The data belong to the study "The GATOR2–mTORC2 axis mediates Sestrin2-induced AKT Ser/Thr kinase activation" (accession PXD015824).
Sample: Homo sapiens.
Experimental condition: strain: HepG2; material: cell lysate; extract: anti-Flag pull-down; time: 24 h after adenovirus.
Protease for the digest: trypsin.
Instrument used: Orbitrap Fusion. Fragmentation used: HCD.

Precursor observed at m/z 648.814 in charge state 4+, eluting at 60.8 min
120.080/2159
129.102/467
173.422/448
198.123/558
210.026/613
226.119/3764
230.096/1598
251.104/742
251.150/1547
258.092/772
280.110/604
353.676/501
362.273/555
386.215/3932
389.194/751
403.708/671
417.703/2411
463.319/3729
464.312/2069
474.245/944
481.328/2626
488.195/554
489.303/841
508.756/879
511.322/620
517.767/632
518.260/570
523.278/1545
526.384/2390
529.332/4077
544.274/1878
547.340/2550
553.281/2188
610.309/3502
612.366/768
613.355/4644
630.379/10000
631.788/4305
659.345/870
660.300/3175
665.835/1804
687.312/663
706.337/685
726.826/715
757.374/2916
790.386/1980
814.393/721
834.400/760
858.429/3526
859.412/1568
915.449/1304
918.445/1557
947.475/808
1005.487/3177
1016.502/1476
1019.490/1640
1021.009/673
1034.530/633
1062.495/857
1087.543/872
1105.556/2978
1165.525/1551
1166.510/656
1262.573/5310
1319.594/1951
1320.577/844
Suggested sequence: LHNFH[Carbamidomethyl]QLSAPQPC[Carbamidomethyl]FTFSHPNR (70%)
Neutral mass: 2591.227 Da
Annotation:
120.080: immonium F
198.123: int PQ-CO
226.119: int PQ
230.096: int PC[Carbamidomethyl]-CO
251.150: b2
258.092: int PC[Carbamidomethyl]
353.676: b5++
386.215: y3
417.703: b6++
474.245: b7++
508.756: b8-H2O++
517.767: b8++
523.278: y4
544.274: b9-H2O++
553.281: b9++
610.309: y5
631.788: y10++
665.835: b11++
687.312: y11-NH3++
706.337: b5
757.374: y6
834.400: b6
858.429: y7
859.412: b14-NH3++
918.445: b15++
947.475: b7
1005.487: y8
1016.502: b8-H2O
1034.530: b8
1087.543: b9-H2O
1105.556: b9
1165.525: y9
1262.573: y10